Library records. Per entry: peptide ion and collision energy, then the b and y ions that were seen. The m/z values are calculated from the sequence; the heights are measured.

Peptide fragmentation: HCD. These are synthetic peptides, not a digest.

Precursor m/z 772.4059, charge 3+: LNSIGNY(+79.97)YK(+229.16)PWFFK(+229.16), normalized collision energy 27
944.4836 [100%] (y10++), 953.5446 [59%] (y5), 681.8364 [35%] (b9++), 655.9049 [26%] (y6++), 737.4366 [26%] (y7++), 315.1663 [25%] (b3), 477.2760 [25%] (y5++), 523.3442 [17%] (y2)
670.4125 [16%] (y3), 915.9728 [16%] (y9++), 228.1343 [15%] (b2), 858.9514 [14%] (y8++), 1044.5416 [11%] (y12++), 376.2757 [9%] (y1), 1001.0256 [8%] (y11++), 856.4919 [5%] (y4)
428.2504 [4%] (b4), 823.4025 [3%] (b11++), 896.9367 [2%] (b12++), 1362.6656 [2%] (b9), 485.2718 [1%] (b5), 730.3629 [1%] (b10++)

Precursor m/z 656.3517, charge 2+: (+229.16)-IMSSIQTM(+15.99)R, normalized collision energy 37
175.1190 [100%] (y1), 648.3588 [74%] (b4), 761.4429 [64%] (b5), 343.2543 [59%] (b1), 889.5015 [40%] (b6), 474.2948 [26%] (b2), 561.3268 [20%] (b3), 990.5491 [14%] (b7)
969.4492 [4%] (y8), 838.4088 [3%] (y7), 551.2606 [2%] (y4)

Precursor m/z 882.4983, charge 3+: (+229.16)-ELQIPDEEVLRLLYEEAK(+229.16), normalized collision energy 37
600.3555 [100%] (b3), 967.0276 [88%] (y14++), 713.4395 [86%] (b4), 860.9878 [73%] (y12++), 359.2128 [56%] (b1), 1144.1410 [35%] (y17++), 868.4614 [34%] (y5), 376.2757 [32%] (y1)
472.2969 [32%] (b2), 925.5192 [32%] (b6), 447.3128 [29%] (y2), 1023.5696 [23%] (y15++), 576.3555 [22%] (y3), 731.9452 [22%] (y10++), 1094.6295 [21%] (y7), 796.4665 [20%] (y11++)
981.5454 [20%] (y6), 705.3980 [19%] (y4), 1183.6044 [19%] (b8), 1087.5990 [15%] (y16++), 1100.0909 [14%] (b16++), 776.4326 [13%] (b11++), 1035.5697 [10%] (b15++), 1054.5618 [10%] (b7)
1282.6729 [10%] (b9), 1933.0480 [9%] (y14), 1135.6095 [7%] (b17++), 889.5167 [6%] (b13++), 918.5012 [5%] (y13++), 682.4109 [4%] (y9++), 625.8690 [3%] (y8++), 832.9747 [3%] (b12++)
971.0483 [3%] (b14++), 1395.7568 [3%] (b10), 1250.7306 [2%] (y8), 1720.9683 [1%] (y12)

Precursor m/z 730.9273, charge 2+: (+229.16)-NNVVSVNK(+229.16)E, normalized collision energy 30
657.4007 [100%] (b8++), 557.3245 [93%] (b3), 805.4617 [91%] (y5), 904.5301 [81%] (y6), 656.3929 [70%] (b4), 619.3613 [50%] (y3), 458.2561 [45%] (b2), 344.2131 [40%] (b1)
718.4297 [24%] (y4), 1117.6415 [24%] (y8), 743.4249 [22%] (b5), 842.4933 [19%] (b6), 1003.5985 [18%] (y7), 505.3183 [14%] (y2), 956.5363 [12%] (b7)

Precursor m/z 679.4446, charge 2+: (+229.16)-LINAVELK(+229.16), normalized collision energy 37
343.2543 [100%] (b1), 376.2757 [51%] (y1), 456.3383 [48%] (b2), 489.3598 [47%] (y2), 618.4024 [46%] (y3), 641.4184 [46%] (b4), 902.5508 [46%] (y6), 869.5294 [44%] (b6)
570.3813 [41%] (b3), 1015.6349 [38%] (y7), 740.4868 [34%] (b5), 717.4708 [28%] (y4), 788.5079 [24%] (y5), 982.6135 [17%] (b7)

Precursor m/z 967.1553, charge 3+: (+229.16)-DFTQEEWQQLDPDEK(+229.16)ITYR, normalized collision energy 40
625.8508 [100%] (y8++), 345.1971 [83%] (b1), 979.4570 [54%] (b6), 175.1190 [46%] (y1), 519.8109 [44%] (y6++), 850.4144 [40%] (b5), 492.2656 [36%] (b2), 1250.6942 [35%] (y8)
593.3132 [34%] (b3), 721.3718 [33%] (b4), 455.2896 [14%] (y5++), 1038.6145 [14%] (y6), 439.2299 [13%] (y3), 338.1823 [12%] (y2), 1165.5364 [9%] (b7), 552.3140 [8%] (y4)
909.5719 [6%] (y5), 1293.5948 [5%] (b8), 577.3243 [3%] (y7++), 1365.7212 [3%] (y9), 1153.6415 [2%] (y7), 1649.7645 [2%] (b11), 1421.6534 [1%] (b9), 1478.8052 [1%] (y10)